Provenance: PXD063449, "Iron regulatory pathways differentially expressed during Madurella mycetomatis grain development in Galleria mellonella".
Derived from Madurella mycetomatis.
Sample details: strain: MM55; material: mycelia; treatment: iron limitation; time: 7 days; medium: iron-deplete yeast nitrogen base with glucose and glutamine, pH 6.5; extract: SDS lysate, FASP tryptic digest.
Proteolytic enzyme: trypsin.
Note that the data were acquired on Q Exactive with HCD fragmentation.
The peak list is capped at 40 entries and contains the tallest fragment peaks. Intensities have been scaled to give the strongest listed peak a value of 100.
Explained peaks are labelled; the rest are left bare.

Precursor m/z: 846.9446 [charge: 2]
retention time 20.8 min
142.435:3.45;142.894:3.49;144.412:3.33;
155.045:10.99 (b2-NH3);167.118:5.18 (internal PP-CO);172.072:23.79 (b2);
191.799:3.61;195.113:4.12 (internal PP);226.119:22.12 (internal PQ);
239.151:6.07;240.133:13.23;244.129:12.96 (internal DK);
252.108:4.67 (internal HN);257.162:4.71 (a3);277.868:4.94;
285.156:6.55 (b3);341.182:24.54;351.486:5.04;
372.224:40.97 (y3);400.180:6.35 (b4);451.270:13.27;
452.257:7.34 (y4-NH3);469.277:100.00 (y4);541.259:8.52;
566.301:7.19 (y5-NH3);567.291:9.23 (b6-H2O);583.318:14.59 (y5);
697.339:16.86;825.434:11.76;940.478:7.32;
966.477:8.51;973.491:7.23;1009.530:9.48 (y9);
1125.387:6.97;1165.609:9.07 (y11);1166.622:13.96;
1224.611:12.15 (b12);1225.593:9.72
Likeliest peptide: GNIDKGVAFAHNPPQK
Conf.: 99%
Chemical formula: C75H117N23O22
Mass error: +0.2 ppm
Bond coverage: 8 of 15
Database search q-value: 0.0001
From protein: Malate dehydrogenase (MMYC01_208762, A0A175VPT8)
Protein positions: 315-330
Order not shown by the fragments: G1-N2, G6-V7, A8-H11, P14-K16